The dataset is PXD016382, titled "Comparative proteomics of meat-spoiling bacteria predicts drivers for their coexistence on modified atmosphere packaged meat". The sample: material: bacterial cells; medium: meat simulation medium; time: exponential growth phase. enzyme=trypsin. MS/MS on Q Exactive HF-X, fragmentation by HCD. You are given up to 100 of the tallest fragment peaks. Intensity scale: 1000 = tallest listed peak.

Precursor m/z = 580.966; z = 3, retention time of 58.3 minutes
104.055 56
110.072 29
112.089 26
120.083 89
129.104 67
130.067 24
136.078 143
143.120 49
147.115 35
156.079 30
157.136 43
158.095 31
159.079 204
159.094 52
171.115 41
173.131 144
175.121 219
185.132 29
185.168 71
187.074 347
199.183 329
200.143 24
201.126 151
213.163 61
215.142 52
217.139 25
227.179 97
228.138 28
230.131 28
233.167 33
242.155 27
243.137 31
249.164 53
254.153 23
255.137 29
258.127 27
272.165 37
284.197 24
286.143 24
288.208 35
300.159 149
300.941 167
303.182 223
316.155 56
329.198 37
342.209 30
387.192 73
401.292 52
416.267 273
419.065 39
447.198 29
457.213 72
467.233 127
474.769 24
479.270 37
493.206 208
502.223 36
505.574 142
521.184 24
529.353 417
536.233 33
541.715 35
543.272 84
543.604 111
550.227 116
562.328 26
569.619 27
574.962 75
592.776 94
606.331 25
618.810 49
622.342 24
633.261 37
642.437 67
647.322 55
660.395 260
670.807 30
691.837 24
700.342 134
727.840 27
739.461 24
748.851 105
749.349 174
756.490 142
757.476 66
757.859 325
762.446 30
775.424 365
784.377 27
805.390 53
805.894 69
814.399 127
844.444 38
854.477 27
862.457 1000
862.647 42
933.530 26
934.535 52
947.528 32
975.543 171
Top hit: LLDYAQAGDNIGALLR with a calcium ion in place of two protons (+37.947 Da) (unlocalised)
ID confidence: fairly high, 90%
Precursor neutral mass: 1739.876 Da
Peak identities: {"112.089": "R-NH3 immonium", "136.078": "Y immonium", "158.095": "y1-NH3", "175.121": "y1", "199.183": "a2", "227.179": "b2", "242.155": "int IGA", "288.208": "y2", "342.209": "b3", "401.292": "y3", "467.233": "y13+++", "505.574": "y14+++", "529.353": "y5", "543.272": "y15+++", "543.604": "y15+++ isotope", "574.962": "prec-H2O+++", "618.810": "y12++", "642.437": "y6", "691.837": "y13-NH3++", "700.342": "y13++", "739.461": "y7-NH3", "748.851": "y14-H2O++", "749.349": "y14-NH3++", "756.490": "y7", "757.859": "y14++", "805.390": "y15-H2O++", "805.894": "y15-NH3++", "814.399": "y15++"}